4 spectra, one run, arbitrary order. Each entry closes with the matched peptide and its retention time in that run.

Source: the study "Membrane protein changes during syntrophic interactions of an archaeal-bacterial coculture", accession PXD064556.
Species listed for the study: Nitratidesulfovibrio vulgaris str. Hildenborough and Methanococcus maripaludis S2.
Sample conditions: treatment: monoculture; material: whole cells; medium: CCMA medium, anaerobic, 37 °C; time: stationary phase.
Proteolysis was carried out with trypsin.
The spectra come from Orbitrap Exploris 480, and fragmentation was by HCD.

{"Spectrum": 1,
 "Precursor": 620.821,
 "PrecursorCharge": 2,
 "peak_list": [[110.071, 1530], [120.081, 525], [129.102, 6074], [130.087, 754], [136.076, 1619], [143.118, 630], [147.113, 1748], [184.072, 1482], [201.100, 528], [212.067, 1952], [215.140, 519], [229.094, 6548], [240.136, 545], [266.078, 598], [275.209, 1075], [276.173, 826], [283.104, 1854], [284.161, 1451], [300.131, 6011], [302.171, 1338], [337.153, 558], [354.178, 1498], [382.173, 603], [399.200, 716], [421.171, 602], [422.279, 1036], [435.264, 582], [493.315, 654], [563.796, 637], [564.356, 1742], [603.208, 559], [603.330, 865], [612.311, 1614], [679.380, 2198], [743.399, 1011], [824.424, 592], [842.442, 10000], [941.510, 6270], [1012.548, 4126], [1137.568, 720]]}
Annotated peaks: 120.081 immonium F, 129.102 y1-H2O, 130.087 y1-NH3, 136.076 immonium Y, 147.113 y1, 201.100 a2, 212.067 b2-NH3, 229.094 b2, 275.209 y2, 276.173 int FK, 283.104 b3-NH3, 300.131 b3, 382.173 b4-NH3, 399.200 b4, 421.171 int YDAA, 422.279 y3, 493.315 y4, 563.796 y10++, 564.356 y5, 612.311 prec-NH3++, 679.380 y6, 824.424 y7-H2O, 842.442 y7, 941.510 y8, 1012.548 y9
Best candidate: NNAVYDAAFKK
Reliability: 0.99
Retention time: 17.2 min

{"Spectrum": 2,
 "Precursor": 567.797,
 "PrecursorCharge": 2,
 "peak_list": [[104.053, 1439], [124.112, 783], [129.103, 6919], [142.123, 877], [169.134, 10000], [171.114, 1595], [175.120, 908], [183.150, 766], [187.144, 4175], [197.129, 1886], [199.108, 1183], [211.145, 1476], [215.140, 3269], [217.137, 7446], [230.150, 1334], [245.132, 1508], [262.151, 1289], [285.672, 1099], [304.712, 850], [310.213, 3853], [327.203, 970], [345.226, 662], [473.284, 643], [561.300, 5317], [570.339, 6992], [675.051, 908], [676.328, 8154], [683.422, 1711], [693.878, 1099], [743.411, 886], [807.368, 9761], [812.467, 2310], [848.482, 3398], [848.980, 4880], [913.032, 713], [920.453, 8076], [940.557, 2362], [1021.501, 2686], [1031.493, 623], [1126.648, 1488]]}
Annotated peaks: 104.053 immonium M, 171.114 int GL, 175.120 y1, 187.144 a2, 197.129 b2-H2O, 215.140 b2, 217.137 int LM-CO, 245.132 int LM, 262.151 y2, 310.213 b3-H2O, 561.300 y5, 676.328 y6, 807.368 y7, 920.453 y8, 1021.501 y9
Best candidate: LTLMDGLESR
Reliability: 0.99
Retention time: 30.0 min

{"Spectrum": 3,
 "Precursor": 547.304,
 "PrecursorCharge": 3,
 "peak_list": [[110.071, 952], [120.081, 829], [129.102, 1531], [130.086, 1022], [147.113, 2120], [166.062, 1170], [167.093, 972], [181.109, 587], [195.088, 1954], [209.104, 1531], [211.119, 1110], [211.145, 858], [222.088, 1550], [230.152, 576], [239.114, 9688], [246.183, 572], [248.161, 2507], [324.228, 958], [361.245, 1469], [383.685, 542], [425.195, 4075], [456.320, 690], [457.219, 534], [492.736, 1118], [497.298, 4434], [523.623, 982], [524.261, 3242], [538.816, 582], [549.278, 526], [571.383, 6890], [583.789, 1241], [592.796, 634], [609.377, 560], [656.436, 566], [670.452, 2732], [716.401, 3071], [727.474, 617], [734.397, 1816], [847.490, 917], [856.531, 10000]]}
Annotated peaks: 110.071 immonium H, 120.081 immonium F, 129.102 y1-H2O, 130.086 y1-NH3, 147.113 y1, 181.109 a2, 209.104 b2, 246.183 y2, 383.685 b8++, 456.320 y4, 457.219 b9++, 492.736 b10++, 523.623 y15+++, 549.278 b11++, 583.789 b12-H2O++, 592.796 b12++, 656.436 y6, 716.401 y14++, 727.474 y7, 856.531 y8-H2O
Best candidate: AHSARGDAFALSPLVK
Reliability: 0.99
Retention time: 23.3 min

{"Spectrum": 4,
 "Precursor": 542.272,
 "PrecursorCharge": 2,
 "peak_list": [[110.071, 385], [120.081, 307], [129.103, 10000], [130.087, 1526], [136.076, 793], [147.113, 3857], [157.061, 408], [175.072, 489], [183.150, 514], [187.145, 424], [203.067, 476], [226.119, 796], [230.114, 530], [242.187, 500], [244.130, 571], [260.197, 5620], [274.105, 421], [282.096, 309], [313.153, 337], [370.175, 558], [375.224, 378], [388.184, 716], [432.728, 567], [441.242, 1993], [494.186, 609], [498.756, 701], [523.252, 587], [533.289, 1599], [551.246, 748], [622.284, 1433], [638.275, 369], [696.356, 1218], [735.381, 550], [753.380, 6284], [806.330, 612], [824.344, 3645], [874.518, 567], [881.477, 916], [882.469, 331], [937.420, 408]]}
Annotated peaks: 129.103 y1-H2O, 130.087 y1-NH3, 136.076 immonium Y, 147.113 y1, 175.072 a2, 203.067 b2, 242.187 y2-H2O, 244.130 int DK, 260.197 y2, 274.105 int SAD, 313.153 b3-H2O, 370.175 b4-H2O, 375.224 y3, 388.184 b4, 432.728 y8-NH3++, 441.242 y8++, 498.756 y9++, 523.252 a5, 533.289 y5, 551.246 b5, 638.275 b6, 696.356 y6, 753.380 y7, 806.330 b8-H2O, 824.344 b8, 881.477 y8, 937.420 b9
Best candidate: SDKGYSADIK
Reliability: 0.99
Retention time: 15.5 min